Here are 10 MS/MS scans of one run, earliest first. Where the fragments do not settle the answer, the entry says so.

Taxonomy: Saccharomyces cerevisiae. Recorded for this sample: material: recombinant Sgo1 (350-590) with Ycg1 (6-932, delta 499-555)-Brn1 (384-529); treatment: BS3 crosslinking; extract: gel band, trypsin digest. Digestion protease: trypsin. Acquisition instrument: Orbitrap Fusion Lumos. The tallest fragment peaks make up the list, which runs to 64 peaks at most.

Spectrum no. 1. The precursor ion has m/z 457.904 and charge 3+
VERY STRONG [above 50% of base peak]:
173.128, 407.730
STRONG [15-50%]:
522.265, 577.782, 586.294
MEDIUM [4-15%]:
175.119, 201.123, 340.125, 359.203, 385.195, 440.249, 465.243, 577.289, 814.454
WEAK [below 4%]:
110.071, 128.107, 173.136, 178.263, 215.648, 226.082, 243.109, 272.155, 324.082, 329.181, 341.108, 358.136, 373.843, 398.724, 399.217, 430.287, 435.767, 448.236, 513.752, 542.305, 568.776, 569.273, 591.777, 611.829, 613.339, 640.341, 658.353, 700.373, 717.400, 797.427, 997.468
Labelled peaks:
175.119: y1
430.287: y3
215.648: y3 2+
717.400: y6
359.203: y6 2+
814.454: y7
407.730: y7 2+
465.243: y8 2+
522.265: y9 2+
586.294: y10 2+
201.123: b2
329.181: b3
542.305: y4-NH3
613.339: y5-NH3
700.373: y6-NH3
797.427: y7-NH3
398.724: y7-H2O 2+
399.217: y7-NH3 2+
513.752: y9-NH3 2+
577.289: y10-H2O 2+
577.782: y10-NH3 2+
173.128: a2
243.109: internal QN
358.136: internal QND
640.341: internal PSAEVR
Peptide: SIQNDPSAEVRR - very strong
Modifications: none
Monoisotopic mass: 1370.6902 Da
Protein's organism: Saccharomyces cerevisiae
Neutral mass: 1370.690 Da

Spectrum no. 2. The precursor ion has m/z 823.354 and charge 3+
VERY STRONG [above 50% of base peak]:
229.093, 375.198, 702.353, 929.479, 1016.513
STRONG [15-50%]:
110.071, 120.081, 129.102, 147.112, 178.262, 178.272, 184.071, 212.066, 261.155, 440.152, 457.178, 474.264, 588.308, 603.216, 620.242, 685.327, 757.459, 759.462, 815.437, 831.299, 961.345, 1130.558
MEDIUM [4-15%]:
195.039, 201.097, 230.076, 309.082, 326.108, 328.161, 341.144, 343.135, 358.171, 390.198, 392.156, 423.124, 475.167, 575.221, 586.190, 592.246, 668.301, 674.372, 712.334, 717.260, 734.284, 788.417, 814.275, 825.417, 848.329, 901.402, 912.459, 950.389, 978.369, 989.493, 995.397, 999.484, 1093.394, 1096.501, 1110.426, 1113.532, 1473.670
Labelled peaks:
147.112: y1
261.155: y2
375.198: y3
474.264: y4
588.308: y5
702.353: y6
815.437: y7
929.479: y8
1016.513: y9
1130.558: y10
1473.670: y13
229.093: b2
343.135: b3
457.178: b4
620.242: b5
734.284: b6
848.329: b7
995.397: b8
1110.426: b9
129.102: y1-H2O
358.171: y3-NH3
685.327: y6-NH3
912.459: y8-NH3
999.484: y9-NH3
1113.532: y10-NH3
212.066: b2-NH3
326.108: b3-NH3
440.152: b4-NH3
603.216: b5-NH3
717.260: b6-NH3
831.299: b7-NH3
978.369: b8-NH3
1093.394: b9-NH3
201.097: a2
592.246: a5
230.076: internal DN
328.161: internal NNV
392.156: internal NNY
120.081: F immonium
Peptide: NNNNYNNFDNNNSNINNVNNK - very strong
Modifications: none
Monoisotopic mass: 2467.0497 Da
Protein's organism: Saccharomyces cerevisiae
Neutral mass: 2467.040 Da

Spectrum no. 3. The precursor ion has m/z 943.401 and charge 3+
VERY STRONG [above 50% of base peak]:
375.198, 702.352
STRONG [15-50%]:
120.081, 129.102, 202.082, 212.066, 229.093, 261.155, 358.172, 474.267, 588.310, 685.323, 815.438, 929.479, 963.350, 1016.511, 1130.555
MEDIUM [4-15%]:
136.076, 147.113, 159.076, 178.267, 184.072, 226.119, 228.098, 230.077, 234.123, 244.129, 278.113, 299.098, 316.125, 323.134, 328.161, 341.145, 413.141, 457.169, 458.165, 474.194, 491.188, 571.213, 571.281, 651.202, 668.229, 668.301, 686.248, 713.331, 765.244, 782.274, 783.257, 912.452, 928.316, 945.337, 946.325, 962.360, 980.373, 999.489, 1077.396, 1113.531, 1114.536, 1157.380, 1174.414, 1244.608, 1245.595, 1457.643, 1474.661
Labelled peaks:
147.113: y1
261.155: y2
375.198: y3
474.267: y4
588.310: y5
702.352: y6
815.438: y7
929.479: y8
1016.511: y9
1130.555: y10
1244.608: y11
159.076: b2
474.194: b5
980.373: b9
129.102: y1-H2O
244.129: y2-NH3
358.172: y3-NH3
571.281: y5-NH3
685.323: y6-NH3
912.452: y8-NH3
999.489: y9-NH3
1113.531: y10-NH3
228.098: b3-H2O
457.169: b5-NH3
571.213: b6-NH3
962.360: b9-H2O
963.350: b9-NH3
1077.396: b10-NH3
184.072: internal SN-H2O
202.082: internal SN
229.093: internal NN
230.077: internal NN(deam)
278.113: internal NY
316.125: internal SNN
328.161: internal NNV
458.165: internal NNNN(deam)
491.188: internal NNFD
120.081: F immonium
136.076: Y immonium
1114.536: y10-NH3 13C
Peptide: GTSNNNN(deam)NYNNFDNNNSNINNVNNK - weak or GTSNNN(deam)NNYNNFDNNNSNINNVNNK - very weak or GTSNNNNN(deam)YNNFDNNNSNINNVNNK - very weak
The fragments leave the site open.
Protein's organism: Saccharomyces cerevisiae
Neutral mass: 2827.181 Da

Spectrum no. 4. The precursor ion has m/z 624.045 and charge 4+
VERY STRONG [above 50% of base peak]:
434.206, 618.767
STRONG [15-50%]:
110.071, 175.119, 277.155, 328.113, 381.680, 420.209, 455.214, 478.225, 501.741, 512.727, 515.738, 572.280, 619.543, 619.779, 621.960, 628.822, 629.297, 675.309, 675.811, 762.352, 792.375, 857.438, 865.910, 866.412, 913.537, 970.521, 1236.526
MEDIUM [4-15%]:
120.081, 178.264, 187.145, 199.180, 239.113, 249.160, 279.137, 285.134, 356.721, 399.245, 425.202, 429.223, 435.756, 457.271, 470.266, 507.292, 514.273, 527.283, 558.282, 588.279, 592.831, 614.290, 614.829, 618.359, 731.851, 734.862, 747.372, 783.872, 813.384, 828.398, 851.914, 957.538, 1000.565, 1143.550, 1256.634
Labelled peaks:
175.119: y1
478.225: y4
762.352: y6
381.680: y6 2+
455.214: y7 2+
512.727: y8 2+
1236.526: y10
618.767: y10 2+
675.309: y11 2+
731.851: y12 2+
813.384: y13 2+
588.279: y14 3+
621.960: y15 3+
399.245: b3
514.273: b4
629.297: b5
434.206: b7 2+
515.738: b8 2+
1143.550: b9
572.280: b9 2+
1256.634: b10
628.822: b10 2+
734.862: b12 2+
792.375: b13 2+
865.910: b14 2+
425.202: b7-H2O 2+
619.543: precursor-NH3 4+
239.113: internal TH
249.160: internal YL-CO
277.155: internal YL
285.134: internal FH
328.113: internal PDD
110.071: H immonium
120.081: F immonium
675.811: y11 2+ 13C
866.412: b14 2+ 13C
Peptide: NRKN(deam)DTHYLLPDDFHFSTDR via the M+1 peak - strong
Modifications: deamidation on N4
Monoisotopic mass: 2491.1516 Da
Protein's organism: Saccharomyces cerevisiae
Neutral mass: 2492.151 Da (M+1 peak)

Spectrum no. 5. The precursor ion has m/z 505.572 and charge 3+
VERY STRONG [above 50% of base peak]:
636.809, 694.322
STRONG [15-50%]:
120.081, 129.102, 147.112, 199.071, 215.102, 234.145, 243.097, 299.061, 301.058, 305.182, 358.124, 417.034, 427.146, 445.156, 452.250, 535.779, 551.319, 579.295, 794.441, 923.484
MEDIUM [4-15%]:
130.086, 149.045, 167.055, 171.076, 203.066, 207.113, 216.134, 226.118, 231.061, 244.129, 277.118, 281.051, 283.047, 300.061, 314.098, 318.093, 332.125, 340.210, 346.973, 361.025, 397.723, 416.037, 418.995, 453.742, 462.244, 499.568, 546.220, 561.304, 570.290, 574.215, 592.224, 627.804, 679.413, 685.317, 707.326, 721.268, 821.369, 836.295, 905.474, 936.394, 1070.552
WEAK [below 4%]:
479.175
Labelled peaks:
147.112: y1
234.145: y2
305.182: y3
452.250: y4
551.319: y5
679.413: y6
340.210: y6 2+
794.441: y7
397.723: y7 2+
923.484: y8
462.244: y8 2+
1070.552: y9
535.779: y9 2+
579.295: y10 2+
636.809: y11 2+
694.322: y12 2+
243.097: b2
358.124: b3
445.156: b4
592.224: b5
721.268: b6
836.295: b7
129.102: y1-H2O
130.086: y1-NH3
216.134: y2-H2O
905.474: y8-H2O
570.290: y10-H2O 2+
627.804: y11-H2O 2+
685.317: y12-H2O 2+
427.146: b4-H2O
574.215: b5-H2O
215.102: a2
499.568: precursor-H2O 3+
203.066: internal DS
231.061: internal DD
244.129: internal DK
277.118: internal FE
318.093: internal DDS
479.175: internal DSFE
120.081: F immonium
Peptide: (+26)-TDDSFEDKVFASK - strong
Modifications: an acetaldehyde adduct on the N-terminus
Monoisotopic mass: 1513.6937 Da
Protein's organism: Saccharomyces cerevisiae
Neutral mass: 1513.694 Da

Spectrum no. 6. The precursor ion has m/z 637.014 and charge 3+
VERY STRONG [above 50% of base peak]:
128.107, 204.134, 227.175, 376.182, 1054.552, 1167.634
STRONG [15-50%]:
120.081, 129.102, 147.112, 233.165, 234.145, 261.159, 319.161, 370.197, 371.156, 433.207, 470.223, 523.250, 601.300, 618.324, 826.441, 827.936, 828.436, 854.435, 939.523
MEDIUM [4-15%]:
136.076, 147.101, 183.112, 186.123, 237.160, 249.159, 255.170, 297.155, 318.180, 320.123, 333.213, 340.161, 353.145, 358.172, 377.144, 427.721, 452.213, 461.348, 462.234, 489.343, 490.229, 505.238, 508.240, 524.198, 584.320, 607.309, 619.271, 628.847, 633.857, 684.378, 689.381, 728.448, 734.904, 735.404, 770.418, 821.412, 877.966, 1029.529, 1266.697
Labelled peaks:
147.112: y1
234.145: y2
333.213: y3
689.381: y6
826.441: y7
939.523: y8
1054.552: y9
1167.634: y10
584.320: y10 2+
1266.697: y11
633.857: y11 2+
684.378: y12 2+
734.904: y13 2+
770.418: y14 2+
827.936: y15 2+
255.170: b2
370.197: b3
129.102: y1-H2O
237.160: b2-H2O
128.107: a1
227.175: a2
735.404: y13 2+ 13C
828.436: y15 2+ 13C
Peptide: (ac)-LVDATTVIDIHDLQVSK - moderate
Neutral mass: 1908.020 Da

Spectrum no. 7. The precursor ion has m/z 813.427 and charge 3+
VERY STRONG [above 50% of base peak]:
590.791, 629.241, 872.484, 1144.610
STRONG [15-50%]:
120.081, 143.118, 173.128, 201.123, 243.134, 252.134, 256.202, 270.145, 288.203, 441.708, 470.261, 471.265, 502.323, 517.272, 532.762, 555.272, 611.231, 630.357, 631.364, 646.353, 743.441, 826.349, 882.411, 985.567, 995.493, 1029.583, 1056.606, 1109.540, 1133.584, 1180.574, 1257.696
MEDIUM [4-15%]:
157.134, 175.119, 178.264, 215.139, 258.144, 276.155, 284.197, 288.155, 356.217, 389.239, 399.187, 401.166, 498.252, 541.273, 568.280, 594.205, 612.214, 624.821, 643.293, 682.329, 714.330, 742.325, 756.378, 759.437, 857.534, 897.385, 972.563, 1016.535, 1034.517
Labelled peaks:
175.119: y1
288.203: y2
517.272: y4
630.357: y5
743.441: y6
872.484: y7
985.567: y8
1056.606: y9
201.123: b2
288.155: b3
1034.517: b9
1133.584: b10
270.145: b3-H2O
498.252: b5-NH3
682.329: b12-H2O 2+
173.128: a2
356.217: internal IEI
470.261: internal EIIN
120.081: F immonium
631.364: y5 13C
Peptide: SLSINEKDFVTM(ox)AIEIINDIR via the M+1 peak - very strong
Modifications: oxidation on M12
Monoisotopic mass: 2436.2570 Da
Protein's organism: Saccharomyces cerevisiae
Neutral mass: 2437.259 Da (M+1 peak)

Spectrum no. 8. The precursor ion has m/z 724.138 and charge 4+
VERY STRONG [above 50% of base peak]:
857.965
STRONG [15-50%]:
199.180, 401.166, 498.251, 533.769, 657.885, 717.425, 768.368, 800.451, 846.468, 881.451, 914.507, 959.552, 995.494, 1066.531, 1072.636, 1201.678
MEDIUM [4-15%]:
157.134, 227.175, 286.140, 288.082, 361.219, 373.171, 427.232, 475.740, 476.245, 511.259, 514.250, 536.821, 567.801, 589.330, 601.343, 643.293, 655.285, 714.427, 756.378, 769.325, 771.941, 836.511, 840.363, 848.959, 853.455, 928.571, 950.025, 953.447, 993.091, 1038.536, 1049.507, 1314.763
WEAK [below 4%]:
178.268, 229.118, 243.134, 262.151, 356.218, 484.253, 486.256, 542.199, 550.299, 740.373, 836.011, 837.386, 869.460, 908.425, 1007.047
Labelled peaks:
262.151: y2
361.219: y3
476.245: y4
589.330: y5
717.425: y6
846.468: y7
959.552: y8
1072.636: y9
536.821: y9 2+
1201.678: y10
601.343: y10 2+
1314.763: y11
657.885: y11 2+
714.427: y12 2+
771.941: y13 2+
800.451: y14 2+
857.965: y15 2+
914.507: y16 2+
950.025: y17 2+
1007.047: y18 2+
227.175: b2
550.299: b5
768.368: b6
881.451: b7
995.494: b8
498.251: b8 2+
1066.531: b9
533.769: b9 2+
848.959: y15-H2O 2+
1049.507: b9-NH3
199.180: a2
740.373: a6
853.455: a7
1038.536: a9
229.118: internal LD
243.134: internal IE
286.140: internal LDG
288.082: internal DGD
356.218: internal LIE
401.166: internal LDGD
486.256: internal EKLD
542.199: internal AHDW(diox)
Peptide: LIAHDW(diox)LNALDGDLIELLEKLDVSR - strong
Modifications: dioxidation on W6
Monoisotopic mass: 2892.5233 Da
Protein's organism: Saccharomyces cerevisiae
Neutral mass: 2892.523 Da

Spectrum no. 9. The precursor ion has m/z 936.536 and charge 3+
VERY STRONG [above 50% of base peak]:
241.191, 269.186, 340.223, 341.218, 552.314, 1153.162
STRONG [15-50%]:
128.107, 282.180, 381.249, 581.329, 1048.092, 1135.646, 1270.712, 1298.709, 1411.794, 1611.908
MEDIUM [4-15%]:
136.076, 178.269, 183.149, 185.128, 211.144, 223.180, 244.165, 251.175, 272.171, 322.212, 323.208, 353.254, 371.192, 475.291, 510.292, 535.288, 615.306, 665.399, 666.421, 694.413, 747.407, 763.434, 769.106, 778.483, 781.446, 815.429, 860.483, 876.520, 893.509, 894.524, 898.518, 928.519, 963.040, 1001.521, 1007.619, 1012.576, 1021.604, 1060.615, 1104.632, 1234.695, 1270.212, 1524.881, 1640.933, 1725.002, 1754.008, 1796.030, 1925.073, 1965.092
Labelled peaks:
244.165: y2
341.218: y3
552.314: y5
665.399: y6
778.483: y7
893.509: y8
1021.604: y9
1135.646: y10
1298.709: y11
1411.794: y12
1524.881: y13
1611.908: y14
1725.002: y15
1796.030: y16
898.518: y16 2+
1925.073: y17
963.040: y17 2+
1048.092: y19 2+
1104.632: y20 2+
1153.162: y21 2+
1234.695: y22 2+
1270.212: y23 2+
269.186: b2
340.223: b3
1012.576: b9
323.208: y3-H2O
535.288: y5-NH3
251.175: b2-H2O
322.212: b3-H2O
128.107: a1
241.191: a2
183.149: internal PI-CO
185.128: internal IA
211.144: internal PI
282.180: internal PIA
371.192: internal AVEA
381.249: internal PIAV
510.292: internal PIAVE
581.329: internal PIAVEA
136.076: Y immonium
1270.712: y23 2+ 13C
Peptide: (ac)-LIAYPIAVEALSLIYNKDLLPNPPK - moderate
Neutral mass: 2806.586 Da

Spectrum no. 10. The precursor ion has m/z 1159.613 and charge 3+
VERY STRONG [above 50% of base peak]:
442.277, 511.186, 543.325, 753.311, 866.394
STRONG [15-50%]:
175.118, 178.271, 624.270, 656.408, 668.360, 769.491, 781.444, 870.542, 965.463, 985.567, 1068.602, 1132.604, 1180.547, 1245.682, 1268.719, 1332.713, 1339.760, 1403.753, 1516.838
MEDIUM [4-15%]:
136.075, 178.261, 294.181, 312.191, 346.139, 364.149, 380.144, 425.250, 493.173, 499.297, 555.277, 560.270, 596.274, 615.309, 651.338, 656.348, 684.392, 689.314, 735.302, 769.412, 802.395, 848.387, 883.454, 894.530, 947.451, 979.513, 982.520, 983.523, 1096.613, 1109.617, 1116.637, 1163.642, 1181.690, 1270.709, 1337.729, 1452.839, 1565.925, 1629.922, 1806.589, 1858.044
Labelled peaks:
175.118: y1
442.277: y4
543.325: y5
656.408: y6
769.491: y7
870.542: y8
985.567: y9
1132.604: y10
1245.682: y11
1332.713: y12
1403.753: y13
1516.838: y14
1629.922: y15
380.144: b3
511.186: b4
624.270: b5
753.311: b6
866.394: b7
965.463: b8
1180.547: b10
425.250: y4-NH3
1068.602: y10-CH4SO
1181.690: y11-CH4SO
1268.719: y12-CH4SO
1339.760: y13-CH4SO
1452.839: y14-CH4SO
1565.925: y15-CH4SO
493.173: b4-H2O
735.302: b6-H2O
848.387: b7-H2O
947.451: b8-H2O
596.274: a5
294.181: internal TPL-H2O
312.191: internal TPL
555.277: internal PLTEN
668.360: internal PLTENI
136.075: Y immonium
Peptide: (ac)-SSYMLELVNTPLTENILIASLM(ox)DTLITPAVR - strong
Modifications: acetylation on the N-terminus and oxidation on M22
Monoisotopic mass: 3475.8194 Da
Protein's organism: Saccharomyces cerevisiae
Neutral mass: 3475.817 Da